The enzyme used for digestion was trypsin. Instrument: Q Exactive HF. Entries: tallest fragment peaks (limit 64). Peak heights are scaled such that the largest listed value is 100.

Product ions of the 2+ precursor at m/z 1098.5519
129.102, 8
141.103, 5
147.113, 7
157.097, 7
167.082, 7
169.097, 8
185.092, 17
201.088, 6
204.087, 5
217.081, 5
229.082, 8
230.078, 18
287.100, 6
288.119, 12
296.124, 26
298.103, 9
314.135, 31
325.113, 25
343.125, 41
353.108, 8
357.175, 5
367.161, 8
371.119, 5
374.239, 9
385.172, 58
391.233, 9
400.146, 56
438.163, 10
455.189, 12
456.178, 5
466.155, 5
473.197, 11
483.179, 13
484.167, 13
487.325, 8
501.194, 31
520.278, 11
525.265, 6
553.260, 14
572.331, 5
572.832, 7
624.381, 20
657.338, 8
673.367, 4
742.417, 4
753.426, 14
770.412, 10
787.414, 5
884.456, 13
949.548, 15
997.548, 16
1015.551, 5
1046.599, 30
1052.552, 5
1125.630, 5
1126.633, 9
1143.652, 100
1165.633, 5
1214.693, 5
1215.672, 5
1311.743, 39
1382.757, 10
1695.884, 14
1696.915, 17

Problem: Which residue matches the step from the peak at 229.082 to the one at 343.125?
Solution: Between the peaks lies a gap of 114.043, matching asparagine (N), for which the residue mass is 114.043.

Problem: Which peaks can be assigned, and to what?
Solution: y1 +K (147.113), y3 +NI (374.239), y4 +L (487.325), y5 +H (624.381), y6 +E (753.426), y8 +PV (949.548), y9 +P (1046.599), y10 +P (1143.652), y10 2+ (572.331), y11 +A (1214.693), y12 +P (1311.743), b2 +[+42.0106]-AD (229.082), b3 +N (343.125), b4 +G (400.146), b5 +T (501.194), y1-H2O (129.102), y10-NH3 (1126.633), b3-H2O (325.113), b5-H2O (483.179), b5-NH3 (484.167), a2 (201.088), a5 (473.197), int AP-CO (141.103), int PS-CO (157.097), int PS-H2O (167.082), int AP (169.097), int PS (185.092), int SE (217.081), int DN (230.078), int DNG (287.100), int SEA (288.119), int PSE-H2O (296.124), int PSE (314.135), int PSEA (385.172), int PPPV (391.233), int PPPVE (520.278), int PSEAPA (553.260), int PPPVEH (657.338), int PPVEHL (673.367)

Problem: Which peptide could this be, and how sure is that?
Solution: [+42.0106]-ADNGTPSEAPAPPPVEHLNIK (prob. 99%)

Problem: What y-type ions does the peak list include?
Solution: y1, y3, y4, y5, y6, y8, y9, y10, y11 and y12.

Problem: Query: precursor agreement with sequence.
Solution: The deviation from the calculated m/z of 1098.5502 is +1.5 ppm.

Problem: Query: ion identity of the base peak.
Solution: Ion y10 is the peak at m/z 1143.652: the last 10 residues (PPPVEHLNIK), charge 1+.

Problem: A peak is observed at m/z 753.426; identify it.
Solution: mz=753.426; ion=y6; description=the last 6 residues (EHLNIK), charge 1+